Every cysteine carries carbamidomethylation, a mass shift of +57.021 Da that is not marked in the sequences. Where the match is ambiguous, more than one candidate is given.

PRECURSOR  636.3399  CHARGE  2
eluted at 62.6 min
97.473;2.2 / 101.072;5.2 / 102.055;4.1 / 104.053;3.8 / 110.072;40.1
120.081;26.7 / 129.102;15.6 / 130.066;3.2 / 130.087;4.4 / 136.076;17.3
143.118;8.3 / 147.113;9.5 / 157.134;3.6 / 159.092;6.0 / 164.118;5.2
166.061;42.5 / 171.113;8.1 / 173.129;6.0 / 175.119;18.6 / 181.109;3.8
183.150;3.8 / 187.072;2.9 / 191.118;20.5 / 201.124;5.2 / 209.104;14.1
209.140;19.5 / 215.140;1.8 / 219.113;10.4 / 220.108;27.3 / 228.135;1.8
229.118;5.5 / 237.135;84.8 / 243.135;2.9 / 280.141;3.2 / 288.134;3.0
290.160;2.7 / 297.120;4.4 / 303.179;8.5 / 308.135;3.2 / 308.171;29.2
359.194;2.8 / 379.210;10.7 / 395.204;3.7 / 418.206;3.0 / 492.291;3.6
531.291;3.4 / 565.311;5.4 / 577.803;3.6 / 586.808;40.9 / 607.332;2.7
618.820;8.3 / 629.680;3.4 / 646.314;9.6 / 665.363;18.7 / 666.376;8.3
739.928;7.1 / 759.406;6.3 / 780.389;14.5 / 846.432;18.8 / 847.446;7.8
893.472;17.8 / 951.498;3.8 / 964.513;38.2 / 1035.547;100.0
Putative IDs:
1. VHAALDTFLER	almost certain
Molecular formula: C57H90N16O17 | Share of listed intensity explained: 61% | Bonds covered: 7 of 10 | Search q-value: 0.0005 | Order not shown by the fragments: T7-E10
Identified fragments:
- 1035.547: y9
- 237.135: b2
- 586.808: y10²⁺
- 110.072: immonium H
- 964.513: y8
- 308.171: b3
- 120.081: immonium F
- 209.140: a2
- 665.363: y5
- 175.119: y1
- 893.472: y7
- 780.389: y6
- 209.104: internal HA
- 379.210: b4
- 229.118: internal LD
- 201.124: internal LD-CO
- 102.055: immonium E
- 181.109: internal HA-CO
- 577.803: y10-H2O²⁺
- 492.291: b5
- 280.141: internal HAA
- 243.135: internal LE
- 290.160: b3-H2O
- 215.140: internal LE-CO

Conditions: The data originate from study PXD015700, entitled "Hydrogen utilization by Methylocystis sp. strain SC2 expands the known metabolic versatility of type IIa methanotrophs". The analysed material came from Methylocystis hydrogenophila. Recorded for this sample: strain: SC2; material: cells. The enzyme used for digestion was trypsin. Data acquired on Q Exactive.